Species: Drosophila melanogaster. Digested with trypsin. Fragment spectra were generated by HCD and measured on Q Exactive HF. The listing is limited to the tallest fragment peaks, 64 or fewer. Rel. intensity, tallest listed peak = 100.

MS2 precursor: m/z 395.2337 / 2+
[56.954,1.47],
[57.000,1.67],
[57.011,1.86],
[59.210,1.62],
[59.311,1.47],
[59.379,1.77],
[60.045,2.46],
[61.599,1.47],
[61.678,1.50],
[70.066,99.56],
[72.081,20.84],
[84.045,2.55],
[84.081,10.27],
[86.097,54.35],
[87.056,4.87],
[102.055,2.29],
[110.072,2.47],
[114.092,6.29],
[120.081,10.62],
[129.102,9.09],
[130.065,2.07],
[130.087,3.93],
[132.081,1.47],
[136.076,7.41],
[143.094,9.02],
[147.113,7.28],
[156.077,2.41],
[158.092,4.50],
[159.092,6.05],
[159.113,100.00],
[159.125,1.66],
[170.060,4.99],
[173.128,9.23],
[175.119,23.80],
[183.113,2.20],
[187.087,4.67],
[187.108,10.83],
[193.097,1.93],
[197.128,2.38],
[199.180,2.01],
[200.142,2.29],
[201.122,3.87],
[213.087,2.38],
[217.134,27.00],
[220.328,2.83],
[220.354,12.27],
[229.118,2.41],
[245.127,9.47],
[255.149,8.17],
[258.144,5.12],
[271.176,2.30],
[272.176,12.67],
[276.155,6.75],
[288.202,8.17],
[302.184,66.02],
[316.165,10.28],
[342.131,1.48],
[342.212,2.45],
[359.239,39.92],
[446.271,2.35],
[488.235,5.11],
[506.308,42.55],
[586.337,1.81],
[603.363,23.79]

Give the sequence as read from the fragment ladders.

The precursor, m/z 395.2337 with charge state 2+, has neutral mass 788.453 Da.

y ions, from the C-terminus, starting at water plus a proton (19.018):
y1 175.119: +156.101 = R
y2 288.202: +113.083 = L/I
y3 359.239: +71.037 = A
y4 506.308: +147.069 = F
y5 603.363: +97.055 = P
Going from the last y ion to the whole peptide (MH+): 186.10 = maybe W, or S + V; order not shown

These steps get as far as [186.10 Da]PFALR, leaving the gaps open. L is written for L/I.

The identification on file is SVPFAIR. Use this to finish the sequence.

186.10 = SV (calculated 186.100)
Total: 788.454 Da calculated, 788.453 Da from the precursor.

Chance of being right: 98%
Explained peaks: 175.119: y1, 288.202: y2, 359.239: y3, 506.308: y4, 603.363: y5, 302.184: y5 2+, 187.108: b2, 158.092: y1-NH3, 271.176: y2-NH3, 342.212: y3-NH3, 586.337: y5-NH3, 60.045: a1, 159.113: a2, 197.128: internal-VP, 217.134: internal-PF-CO, 245.127: internal-PF, 316.165: internal-PFA, 70.066: immonium P, 72.081: immonium V, 86.097: immonium L/I, 120.081: immonium F